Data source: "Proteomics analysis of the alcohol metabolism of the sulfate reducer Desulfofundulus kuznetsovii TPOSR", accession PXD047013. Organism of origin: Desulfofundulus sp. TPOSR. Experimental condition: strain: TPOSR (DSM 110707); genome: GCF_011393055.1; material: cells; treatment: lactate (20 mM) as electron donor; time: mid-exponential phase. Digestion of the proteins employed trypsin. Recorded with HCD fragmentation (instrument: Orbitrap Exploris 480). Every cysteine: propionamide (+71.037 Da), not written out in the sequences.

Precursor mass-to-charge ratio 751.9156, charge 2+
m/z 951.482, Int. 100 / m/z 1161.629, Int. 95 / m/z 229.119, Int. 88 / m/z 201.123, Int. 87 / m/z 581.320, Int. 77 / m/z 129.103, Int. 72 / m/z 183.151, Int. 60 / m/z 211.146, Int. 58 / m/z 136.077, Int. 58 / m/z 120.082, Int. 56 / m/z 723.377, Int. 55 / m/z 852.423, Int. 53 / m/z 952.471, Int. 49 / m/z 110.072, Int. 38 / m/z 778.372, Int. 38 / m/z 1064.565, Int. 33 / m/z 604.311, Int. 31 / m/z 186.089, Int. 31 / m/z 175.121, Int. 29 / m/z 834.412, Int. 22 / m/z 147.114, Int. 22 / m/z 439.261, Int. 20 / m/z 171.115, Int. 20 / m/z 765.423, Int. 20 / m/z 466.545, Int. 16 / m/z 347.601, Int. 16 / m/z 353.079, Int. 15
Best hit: DILPIVEGSTVMTK - near certain, 99%
Monoisotopic mass: 1501.8062 Da
Precursor error: +7.0 ppm
Precursor neutral mass: 1501.817 Da
Marked peaks:
y1 147.114
y7 723.377
y8 852.423
y9 951.482
y10 1064.565
y11 1161.629
y11++ 581.320
b2 229.119
b4 439.261
y1-H2O 129.103
y8-H2O 834.412
a2 201.123
internal-LP-CO 183.151
internal-LP 211.146